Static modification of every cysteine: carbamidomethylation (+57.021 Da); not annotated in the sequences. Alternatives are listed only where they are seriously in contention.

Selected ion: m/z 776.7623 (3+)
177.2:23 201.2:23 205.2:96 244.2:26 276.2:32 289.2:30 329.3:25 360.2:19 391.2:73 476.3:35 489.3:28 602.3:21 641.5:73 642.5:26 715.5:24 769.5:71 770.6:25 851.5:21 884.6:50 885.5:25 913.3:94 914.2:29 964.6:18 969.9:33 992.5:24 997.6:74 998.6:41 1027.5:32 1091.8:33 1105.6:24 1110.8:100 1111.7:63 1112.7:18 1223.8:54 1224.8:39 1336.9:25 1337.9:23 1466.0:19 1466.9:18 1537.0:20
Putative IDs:
  FGADICQAELIIIDKPHFIK, probability 0.90
Mods: only the fixed ones; Elemental formula: C108H170N26O29S; Mass error: +13.0 ppm; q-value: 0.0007; Protein's organism: Homo sapiens; Stretches of unproven order: F1-G2, C6-Q7, P16-I19
Peak assignments: [(177.2, "a2"), (205.2, "b2"), (276.2, "b3"), (391.2, "b4"), (476.3, "a5"), (641.5, "y5"), (642.5, "y5 13C"), (769.5, "y6"), (770.6, "y6 13C"), (884.6, "y7"), (885.5, "y7 13C"), (913.3, "y15++"), (969.9, "y16++"), (992.5, "b9"), (997.6, "y8"), (998.6, "y8 13C"), (1027.5, "y17++"), (1091.8, "b19++"), (1105.6, "b10"), (1110.8, "y9"), (1111.7, "y9 13C"), (1223.8, "y10"), (1224.8, "y10 13C"), (1336.9, "y11"), (1337.9, "y11 13C"), (1466.0, "y12"), (1466.9, "y12 13C"), (1537.0, "y13")]

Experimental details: The specimen is from Homo sapiens. Proteins were proteolysed with trypsin. Measured on Orbitrap Fusion Lumos (HCD). Expect fragment mass errors of up to 0.5 m/z.